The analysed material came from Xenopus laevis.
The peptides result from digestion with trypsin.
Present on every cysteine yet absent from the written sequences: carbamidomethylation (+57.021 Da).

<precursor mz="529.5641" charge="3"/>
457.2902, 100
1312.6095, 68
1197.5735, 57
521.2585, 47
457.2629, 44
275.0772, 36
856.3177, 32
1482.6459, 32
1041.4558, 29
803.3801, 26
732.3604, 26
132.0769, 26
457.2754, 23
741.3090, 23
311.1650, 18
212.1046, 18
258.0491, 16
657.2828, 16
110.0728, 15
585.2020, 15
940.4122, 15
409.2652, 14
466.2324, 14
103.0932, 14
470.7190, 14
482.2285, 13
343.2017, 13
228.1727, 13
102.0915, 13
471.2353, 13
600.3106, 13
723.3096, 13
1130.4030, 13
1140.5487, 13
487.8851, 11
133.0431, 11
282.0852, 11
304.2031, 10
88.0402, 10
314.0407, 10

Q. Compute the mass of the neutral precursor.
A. First m/z − 1.00728, then × 3: 1585.670 Da.

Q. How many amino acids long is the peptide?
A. The peptide is 14 residues long.

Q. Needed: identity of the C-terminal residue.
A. K, that is, lysine.

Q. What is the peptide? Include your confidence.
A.
#1 NCDGVTHACDPNVK (confidence 99%)

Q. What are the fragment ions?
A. imm(D) = 88.0402; imm(H) = 110.0728; imm(C(cam)) = 133.0431; internal PN = 212.1046; y2-18 = 228.1727; b2-17 = 258.0491; b2 = 275.0772; y3-17 = 343.2017; y4 = 457.2754; y8(2+) = 470.7190; y9(2+) = 521.2585; y6 = 732.3604; y7 = 803.3801; y8 = 940.4122; y9 = 1041.4558; b10 = 1130.4030; y10 = 1140.5487; y11 = 1197.5735; y12 = 1312.6095

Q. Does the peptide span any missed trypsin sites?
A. There are none.